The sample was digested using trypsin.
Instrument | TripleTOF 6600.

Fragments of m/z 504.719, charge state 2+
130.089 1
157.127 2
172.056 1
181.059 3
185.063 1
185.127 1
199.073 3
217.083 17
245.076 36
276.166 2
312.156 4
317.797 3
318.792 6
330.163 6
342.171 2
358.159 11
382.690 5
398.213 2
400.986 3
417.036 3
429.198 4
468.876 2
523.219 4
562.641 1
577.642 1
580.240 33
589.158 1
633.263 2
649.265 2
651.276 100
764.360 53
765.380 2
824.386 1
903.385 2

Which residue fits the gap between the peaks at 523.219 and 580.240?
For a gap of 57.021, the match is glycine (G), with residue mass 57.021.

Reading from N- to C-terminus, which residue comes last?
Lysine, symbol K.

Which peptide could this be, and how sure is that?
DEIAGC(cam)SEK - 99%

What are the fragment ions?
y6 = 651.276 | y7 = 764.360 | b2 = 245.076 | y5 = 580.240 | a2 = 217.083 | b3 = 358.159 | a3 = 330.163 | b4 = 429.198 | y4 = 523.219 | y6-H2O = 633.263 | internal IA = 185.127

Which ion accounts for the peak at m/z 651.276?
Ion y6 is the peak at m/z 651.276: the last 6 residues (AGCSEK), charge 1+.

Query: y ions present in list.
y4, y5, y6 and y7.

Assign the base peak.
That's y6 at m/z 651.276, in other words the last 6 residues (AGCSEK), charge 1+.

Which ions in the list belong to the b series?
b2, b3 and b4.